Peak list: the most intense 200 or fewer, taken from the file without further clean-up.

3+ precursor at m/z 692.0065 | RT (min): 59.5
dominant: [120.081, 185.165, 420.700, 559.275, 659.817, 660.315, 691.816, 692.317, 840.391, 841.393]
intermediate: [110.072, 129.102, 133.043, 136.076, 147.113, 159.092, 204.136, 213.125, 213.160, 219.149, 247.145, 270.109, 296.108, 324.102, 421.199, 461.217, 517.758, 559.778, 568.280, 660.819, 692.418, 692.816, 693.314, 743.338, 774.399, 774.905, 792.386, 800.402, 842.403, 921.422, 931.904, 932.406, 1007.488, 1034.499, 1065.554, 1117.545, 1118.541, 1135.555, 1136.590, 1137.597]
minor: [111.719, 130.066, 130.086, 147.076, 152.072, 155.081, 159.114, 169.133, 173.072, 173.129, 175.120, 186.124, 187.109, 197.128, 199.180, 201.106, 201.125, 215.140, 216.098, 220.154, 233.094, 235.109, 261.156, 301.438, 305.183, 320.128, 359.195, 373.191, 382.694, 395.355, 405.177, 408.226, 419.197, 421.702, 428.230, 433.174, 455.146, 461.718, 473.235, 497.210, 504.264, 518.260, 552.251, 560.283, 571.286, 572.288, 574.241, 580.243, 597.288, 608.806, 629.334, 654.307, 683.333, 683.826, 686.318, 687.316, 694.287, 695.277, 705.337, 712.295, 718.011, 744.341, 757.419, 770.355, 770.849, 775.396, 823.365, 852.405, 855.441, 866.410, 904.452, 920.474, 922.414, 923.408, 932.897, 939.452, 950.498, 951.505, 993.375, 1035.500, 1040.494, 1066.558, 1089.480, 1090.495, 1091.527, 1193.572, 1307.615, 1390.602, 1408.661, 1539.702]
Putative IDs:
* FDGVHHVEITVPGDYFNK | 0.99
PTMs: none; Mass error: +1.0 ppm; Matched intensity: 44%; Bonds covered: 13 of 17; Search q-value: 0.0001; From protein: Zonadhesin, like isoform X1 (zanl, A0AC58FX22); Position in protein: 3763-3780; Measured neutral mass: 2072.998 Da; Stretches of unproven order: F1-G3, H5-V7
Fragment ions: {"147.113": "y1", "261.156": "y2", "408.226": "y3", "571.286": "y4", "686.318": "y5", "743.338": "y6", "840.391": "y7", "420.700": "y7++", "939.452": "y8", "1040.494": "y9", "320.128": "b3", "419.197": "b4", "792.386": "b7", "921.422": "b8", "461.217": "b8++", "1034.499": "b9", "517.758": "b9++", "1135.555": "b10", "568.280": "b10++", "129.102": "y1-H2O", "130.086": "y1-NH3", "823.365": "y7-NH3", "1117.545": "b10-H2O", "559.275": "b10-H2O++", "608.806": "b11-H2O++", "235.109": "a2", "155.081": "int PG", "169.133": "int VP-CO", "173.129": "int TV-CO", "197.128": "int VP", "201.125": "int TV", "215.140": "int IT", "270.109": "int PGD", "433.174": "int PGDY", "580.243": "int PGDYF", "694.287": "int PGDYFN", "110.072": "imm H", "120.081": "imm F", "136.076": "imm Y", "421.199": "y7++ M+1", "421.702": "y7++ M+2", "461.718": "b8++ M+1", "518.260": "b9++ M+1", "559.778": "b10-H2O++ M+1", "560.283": "b10-H2O++ M+2", "572.288": "y4 M+1", "744.341": "y6 M+1", "841.393": "y7 M+1", "842.403": "y7 M+2", "1035.500": "b9 M+1", "1118.541": "b10-H2O M+1"}

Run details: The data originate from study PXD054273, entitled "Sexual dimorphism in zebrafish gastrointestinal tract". Taxon: Danio rerio. Conditions of this sample: material: gastrointestinal tract. Protease for the digest: trypsin. Spectra from Q Exactive HF, fragmentation method HCD.